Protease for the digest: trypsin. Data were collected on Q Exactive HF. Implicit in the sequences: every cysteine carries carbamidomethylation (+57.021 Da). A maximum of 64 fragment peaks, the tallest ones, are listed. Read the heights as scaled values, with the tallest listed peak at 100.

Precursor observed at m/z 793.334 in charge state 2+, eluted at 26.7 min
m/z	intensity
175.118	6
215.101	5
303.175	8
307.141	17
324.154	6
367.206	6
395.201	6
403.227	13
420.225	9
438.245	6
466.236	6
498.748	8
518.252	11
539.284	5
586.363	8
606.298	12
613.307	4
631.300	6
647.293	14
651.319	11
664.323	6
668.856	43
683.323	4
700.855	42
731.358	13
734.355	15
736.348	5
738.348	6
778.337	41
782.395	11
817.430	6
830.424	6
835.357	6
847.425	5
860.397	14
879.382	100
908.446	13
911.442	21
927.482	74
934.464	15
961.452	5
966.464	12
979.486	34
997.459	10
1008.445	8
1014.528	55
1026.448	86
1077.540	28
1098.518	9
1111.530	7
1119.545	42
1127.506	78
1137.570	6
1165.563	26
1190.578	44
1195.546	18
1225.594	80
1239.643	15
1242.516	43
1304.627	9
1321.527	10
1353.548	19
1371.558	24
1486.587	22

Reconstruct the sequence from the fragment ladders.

Charge 2+ and m/z 793.334 put the neutral mass of the precursor at 1584.653 Da.

y ions read from the C-terminal end; the starting point is water plus a proton (19.018):
y1 175.118: +156.100 = R
y3 403.227: +228.109 = a gap (could be D + L/I, or E + V, or M + P, in either order)
y4 518.252: +115.025 = D
y5 647.293: +129.041 = E
y6 778.337: +131.044 = M
y7 879.382: +101.045 = T
y8 1026.448: +147.066 = F
y9 1127.506: +101.058 = T
y10 1242.516: +115.010 = D
y11 1371.558: +129.042 = E
y12 1486.587: +115.029 = D
Intact peptide (MH+) less the final y ion: 99.07 = V

Combined: VDEDTFTMED[228.109]R. These steps give only the mass of each gap.

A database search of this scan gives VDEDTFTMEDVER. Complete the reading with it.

- VE: calculated 228.111, observed 228.109
Whole peptide: calculated 1584.661 Da, measured 1584.653.

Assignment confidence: 99%
Peak assignments: 175.118 -> y1, 215.101 -> b2, 403.227 -> y3, 518.252 -> y4, 647.293 -> y5, 778.337 -> y6, 879.382 -> y7, 1008.445 -> y8-H2O, 1026.448 -> y8, 1127.506 -> y9, 1242.516 -> y10, 1353.548 -> y11-H2O, 1371.558 -> y11, 1486.587 -> y12
Probable second peptide in the scan: LSGHAGQSLGAWLCK (2+), giving 307.141 -> y2, 395.201 -> b4, 420.225 -> y3, 466.236 -> b5, 606.298 -> y4, 651.319 -> b7, 734.355 -> y6, 738.348 -> b8, 908.446 -> b10, 979.486 -> b11, 1165.563 -> b12